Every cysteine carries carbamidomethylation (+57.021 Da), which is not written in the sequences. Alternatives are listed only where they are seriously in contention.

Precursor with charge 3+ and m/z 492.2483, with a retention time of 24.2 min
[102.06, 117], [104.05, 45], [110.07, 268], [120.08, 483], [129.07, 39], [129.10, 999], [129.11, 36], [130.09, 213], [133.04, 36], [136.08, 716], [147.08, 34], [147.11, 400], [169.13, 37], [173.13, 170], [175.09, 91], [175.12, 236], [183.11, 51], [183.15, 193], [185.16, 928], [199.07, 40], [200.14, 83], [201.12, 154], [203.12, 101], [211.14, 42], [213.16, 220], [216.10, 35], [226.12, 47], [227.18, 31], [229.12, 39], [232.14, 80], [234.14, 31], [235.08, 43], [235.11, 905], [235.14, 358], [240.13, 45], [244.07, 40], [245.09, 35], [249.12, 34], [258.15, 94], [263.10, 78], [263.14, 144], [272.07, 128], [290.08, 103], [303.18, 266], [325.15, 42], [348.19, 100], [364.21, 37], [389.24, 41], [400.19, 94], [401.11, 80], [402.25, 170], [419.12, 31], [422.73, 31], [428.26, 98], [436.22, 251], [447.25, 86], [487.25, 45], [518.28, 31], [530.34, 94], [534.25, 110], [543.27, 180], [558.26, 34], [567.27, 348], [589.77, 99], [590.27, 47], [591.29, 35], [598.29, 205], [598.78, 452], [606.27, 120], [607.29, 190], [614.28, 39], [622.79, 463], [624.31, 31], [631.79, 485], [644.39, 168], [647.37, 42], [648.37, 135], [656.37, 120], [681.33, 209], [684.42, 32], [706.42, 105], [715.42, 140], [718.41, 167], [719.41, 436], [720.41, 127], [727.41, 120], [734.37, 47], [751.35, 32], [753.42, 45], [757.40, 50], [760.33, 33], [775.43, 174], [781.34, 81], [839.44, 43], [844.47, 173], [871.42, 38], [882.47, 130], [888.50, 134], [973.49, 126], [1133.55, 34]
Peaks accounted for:
175.12	y1 +R
232.14	y2 +G
303.18	y3 +A
402.25	y4 +V
530.34	y5 +K
644.39	y6 +N
715.42	y7 +A
844.47	y8 +E
422.73	y8^2+
973.49	y9 +E
487.25	y9^2+
1133.55	y10 +C
567.27	y10^2+
631.79	y11^2+ +E
681.33	y12^2+ +V
213.16	b2 +LV
760.33	b6
558.26	y10-H2O^2+
622.79	y11-H2O^2+
185.16	a2
401.11	internal ECE-H2O
419.12	internal ECE
102.06	imm. E
129.11	imm. R
133.04	imm. C(cam)
Matches:
#1 LVECEEANKVAGR (very high)
Formula: C60H103N19O22S; Precursor error: -1.0 ppm; Explained intensity: 30%; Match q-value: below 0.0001; Precursor neutral mass: 1473.723 Da; Residues whose order the peaks leave open: none

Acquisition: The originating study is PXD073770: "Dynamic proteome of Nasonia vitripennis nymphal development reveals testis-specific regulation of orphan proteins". The sample was sourced from Nasonia vitripennis. For digestion, trypsin was used. Tandem mass spectra were obtained on Q Exactive HF.